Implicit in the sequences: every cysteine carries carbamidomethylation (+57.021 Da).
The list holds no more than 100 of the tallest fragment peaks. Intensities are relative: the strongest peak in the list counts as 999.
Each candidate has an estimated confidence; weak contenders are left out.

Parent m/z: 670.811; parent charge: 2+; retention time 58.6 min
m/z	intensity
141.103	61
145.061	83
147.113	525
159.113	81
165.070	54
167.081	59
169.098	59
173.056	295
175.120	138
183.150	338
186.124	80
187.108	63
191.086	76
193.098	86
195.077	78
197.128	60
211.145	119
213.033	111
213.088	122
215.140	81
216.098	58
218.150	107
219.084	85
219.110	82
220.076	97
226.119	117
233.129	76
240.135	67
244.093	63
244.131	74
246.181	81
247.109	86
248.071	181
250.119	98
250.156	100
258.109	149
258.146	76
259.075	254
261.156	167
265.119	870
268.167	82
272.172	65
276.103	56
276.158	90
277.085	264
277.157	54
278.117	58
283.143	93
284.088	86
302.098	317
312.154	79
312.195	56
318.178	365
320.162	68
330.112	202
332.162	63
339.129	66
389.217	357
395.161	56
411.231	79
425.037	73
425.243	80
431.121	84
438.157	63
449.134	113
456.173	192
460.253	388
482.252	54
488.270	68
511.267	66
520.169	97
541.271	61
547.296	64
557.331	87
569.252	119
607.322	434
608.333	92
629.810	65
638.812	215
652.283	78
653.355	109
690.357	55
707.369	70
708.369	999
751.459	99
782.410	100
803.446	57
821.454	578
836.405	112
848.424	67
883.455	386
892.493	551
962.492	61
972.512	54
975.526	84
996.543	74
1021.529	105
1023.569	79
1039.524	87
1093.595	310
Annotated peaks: 145.061 is a2, 147.113 is y1, 173.056 is b2, 197.128 is int LT-H2O, 215.140 is int LT, 244.131 is y2-NH3, 259.075 is int EM[Oxidation]-H2O, 261.156 is y2, 277.085 is int EM[Oxidation], 284.088 is b3-H2O, 302.098 is b3, 318.178 is y3, 320.162 is int TFA, 332.162 is int M[Oxidation]AL, 389.217 is y4, 411.231 is y8++, 431.121 is b4-H2O, 449.134 is b4, 456.173 is b5-CH4SO, 460.253 is y5, 511.267 is y10-H2O++, 520.169 is b5, 607.322 is y6, 638.812 is p-CH4SO++, 690.357 is y7-H2O, 708.369 is y7, 803.446 is y8-H2O, 821.454 is y8, 892.493 is y9, 975.526 is y10-CH4SO, 1039.524 is y10
Sequence: GDEM[Oxidation]ALTFAAGNK [confident]
Mods: oxidation on M4

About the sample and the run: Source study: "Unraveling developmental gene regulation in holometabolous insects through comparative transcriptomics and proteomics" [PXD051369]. Sample: Bombyx mori. Conditions of this sample: material: whole animal; time: pupa, day 3 post-pupation; stage: pupa. Peptides were produced with trypsin as the protease. Instrument used: Orbitrap Exploris 480. Fragmentation used: HCD.